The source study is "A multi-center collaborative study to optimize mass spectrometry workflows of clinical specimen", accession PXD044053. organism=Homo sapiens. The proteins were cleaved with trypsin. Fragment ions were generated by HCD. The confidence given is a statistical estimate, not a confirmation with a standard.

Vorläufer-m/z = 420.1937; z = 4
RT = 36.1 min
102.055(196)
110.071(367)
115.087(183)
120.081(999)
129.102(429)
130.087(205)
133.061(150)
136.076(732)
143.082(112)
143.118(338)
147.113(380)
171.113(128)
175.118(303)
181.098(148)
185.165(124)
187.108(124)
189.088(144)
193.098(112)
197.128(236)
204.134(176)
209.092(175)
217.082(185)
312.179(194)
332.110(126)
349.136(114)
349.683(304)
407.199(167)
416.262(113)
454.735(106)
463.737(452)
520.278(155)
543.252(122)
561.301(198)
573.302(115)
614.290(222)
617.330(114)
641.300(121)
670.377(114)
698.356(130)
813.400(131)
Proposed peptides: {"SEDC(+57.02)FILDHGK(+57.02)DGK": 0.65, "SEDC(+57.02)FILDHGKD(+57.02)GK": 0.05}
These differ only in where the modification sits.
Measured neutral mass: 1676.746 Da
Peak annotations for the first candidate:
102.055: imm. E
110.071: imm. H
120.081: imm. F
129.102: y1-H2O
130.087: y1-NH3
147.113: y1
187.108: y2-NH3
189.088: a2
204.134: y2
217.082: b2
332.110: b3
349.683: y6++
407.199: y7++
454.735: y8-H2O++
463.737: y8++
520.278: y9++
561.301: y5
698.356: y6
813.400: y7